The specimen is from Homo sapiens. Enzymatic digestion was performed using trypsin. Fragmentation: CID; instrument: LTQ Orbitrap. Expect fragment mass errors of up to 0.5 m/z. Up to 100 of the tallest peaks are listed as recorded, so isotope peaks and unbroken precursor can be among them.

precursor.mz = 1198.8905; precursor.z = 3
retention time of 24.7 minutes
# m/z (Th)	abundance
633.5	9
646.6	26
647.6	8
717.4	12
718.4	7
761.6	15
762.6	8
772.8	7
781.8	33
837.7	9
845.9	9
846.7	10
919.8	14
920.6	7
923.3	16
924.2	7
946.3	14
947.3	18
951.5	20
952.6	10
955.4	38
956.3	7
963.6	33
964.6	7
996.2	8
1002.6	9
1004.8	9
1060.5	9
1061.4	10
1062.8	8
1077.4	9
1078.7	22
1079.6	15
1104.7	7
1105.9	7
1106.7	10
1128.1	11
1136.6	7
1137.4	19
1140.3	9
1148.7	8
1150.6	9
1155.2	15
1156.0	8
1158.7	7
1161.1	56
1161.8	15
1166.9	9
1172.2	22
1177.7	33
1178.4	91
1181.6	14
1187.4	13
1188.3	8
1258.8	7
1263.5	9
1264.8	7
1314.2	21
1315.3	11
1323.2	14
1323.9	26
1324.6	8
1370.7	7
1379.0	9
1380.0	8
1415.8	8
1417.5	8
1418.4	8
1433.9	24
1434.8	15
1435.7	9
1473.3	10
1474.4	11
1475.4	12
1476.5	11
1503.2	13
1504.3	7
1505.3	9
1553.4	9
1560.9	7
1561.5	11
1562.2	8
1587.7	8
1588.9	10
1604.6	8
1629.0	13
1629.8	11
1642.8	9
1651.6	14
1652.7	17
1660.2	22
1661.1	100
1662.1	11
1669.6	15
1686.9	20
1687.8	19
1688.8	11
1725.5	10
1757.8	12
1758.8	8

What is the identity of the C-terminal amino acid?
K (lysine).

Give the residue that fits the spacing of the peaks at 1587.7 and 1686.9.
The peaks are 99.2 apart, matching valine (V) with residue mass 99.1.

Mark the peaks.
633.5: y11 2+, 646.6: y5, 647.6: y5 M+1, 761.6: y6, 762.6: y6 M+1, 781.8: y14 2+, 845.9: y15 2+, 919.8: y16 2+, 951.5: b8, 952.6: b8 M+1, 955.4: y17 2+, 963.6: y8, 964.6: y8 M+1, 1004.8: y18 2+, 1061.4: y19 2+, 1062.8: b9-NH3, 1136.6: y20 2+, 1150.6: b30 3+, 1178.4: y10, 1258.8: y22 2+, 1323.9: b11, 1415.8: y13-H2O, 1433.9: y13, 1434.8: y13 M+1, 1475.4: b26 2+, 1561.5: y27 2+, 1587.7: b13, 1588.9: b13 M+1, 1651.6: b29-H2O 2+, 1686.9: b14, 1687.8: b14 M+1, 1757.8: b15, 1758.8: b15 M+1

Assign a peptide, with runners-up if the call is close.
DVMQNHLLQMLC[Trioxidation]LVAM[Oxidation]EKPASTNSDDVRDEK [highly likely, 85%]

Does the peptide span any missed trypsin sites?
Total missed: 1 (after R28).

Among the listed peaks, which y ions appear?
y5, y6, y8, y10, y11, y13, y14, y15, y16, y17, y18, y19, y20, y22 and y27.

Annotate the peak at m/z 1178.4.
For m/z 1178.4, the assignment is y10: the last 10 residues (TNSDDVRDEK), charge 1+.

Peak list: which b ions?
b8, b11, b13, b14, b15, b26 and b30.